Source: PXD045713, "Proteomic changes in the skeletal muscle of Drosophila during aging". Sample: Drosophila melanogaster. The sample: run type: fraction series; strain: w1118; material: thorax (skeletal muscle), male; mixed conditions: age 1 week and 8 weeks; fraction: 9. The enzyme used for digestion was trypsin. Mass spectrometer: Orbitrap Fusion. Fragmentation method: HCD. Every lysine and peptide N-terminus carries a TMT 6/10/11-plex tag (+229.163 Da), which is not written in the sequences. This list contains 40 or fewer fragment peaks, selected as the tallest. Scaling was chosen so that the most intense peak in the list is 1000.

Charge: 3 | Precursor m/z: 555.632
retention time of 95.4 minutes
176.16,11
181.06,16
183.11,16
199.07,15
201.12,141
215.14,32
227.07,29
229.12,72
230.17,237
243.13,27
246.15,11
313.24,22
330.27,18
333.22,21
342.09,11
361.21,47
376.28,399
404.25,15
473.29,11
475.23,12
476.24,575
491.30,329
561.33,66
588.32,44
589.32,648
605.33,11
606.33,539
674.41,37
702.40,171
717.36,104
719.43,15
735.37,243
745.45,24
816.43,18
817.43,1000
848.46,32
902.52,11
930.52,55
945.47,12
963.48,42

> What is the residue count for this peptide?
10 amino acid residues.

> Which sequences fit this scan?
MDLIDLEDDK
How sure: 99%

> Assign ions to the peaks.
201.12 → int DL-CO
215.14 → int LE-CO
229.12 → int DL
230.17 → cleaved tag
243.13 → int LE
246.15 → y2^2
333.22 → a1
361.21 → b1
376.28 → y1
473.29 → y2-H2O
476.24 → b2
491.30 → y2
561.33 → a3
588.32 → y3-H2O
589.32 → b3
606.33 → y3
674.41 → a4
702.40 → b4
717.36 → y4-H2O
735.37 → y4
817.43 → b5
848.46 → y5
902.52 → a6
930.52 → b6
945.47 → y6-H2O
963.48 → y6

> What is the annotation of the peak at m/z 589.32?
m/z 589.32: b3, the first 3 residues (MDL), charge 1+.